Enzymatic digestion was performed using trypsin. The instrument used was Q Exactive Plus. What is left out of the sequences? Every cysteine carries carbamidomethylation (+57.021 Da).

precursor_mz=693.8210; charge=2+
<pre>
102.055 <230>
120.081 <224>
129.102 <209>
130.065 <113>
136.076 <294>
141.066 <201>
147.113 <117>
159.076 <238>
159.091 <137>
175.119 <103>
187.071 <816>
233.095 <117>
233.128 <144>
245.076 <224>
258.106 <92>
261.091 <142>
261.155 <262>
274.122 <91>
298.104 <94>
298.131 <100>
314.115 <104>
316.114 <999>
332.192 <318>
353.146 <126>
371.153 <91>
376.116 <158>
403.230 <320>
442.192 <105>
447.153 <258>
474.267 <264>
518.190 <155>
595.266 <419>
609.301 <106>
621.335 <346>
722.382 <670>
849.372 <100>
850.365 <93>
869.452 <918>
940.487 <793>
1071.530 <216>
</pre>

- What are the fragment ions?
  147.11 = y1 +K; 261.16 = y2 +N; 332.19 = y3 +A; 403.23 = y4 +A; 474.27 = y5 +A; 621.34 = y6 +F; 722.38 = y7 +T; 869.45 = y8 +F; 940.49 = y9 +A; 1071.53 = y10 +M; 187.07 = b2 +AD; 316.11 = b3 +E; 447.15 = b4 +M; 518.19 = b5 +A; 129.10 = y1-H2O; 298.10 = b3-H2O; 159.08 = a2; 233.10 = internal-EM-CO; 245.08 = internal-DE; 261.09 = internal-EM; 376.12 = internal-DEM; 102.06 = imm. E; 120.08 = imm. F

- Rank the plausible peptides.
  ADEMAFTFAAANK, probability 99%

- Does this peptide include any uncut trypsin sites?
  No missed cleavages.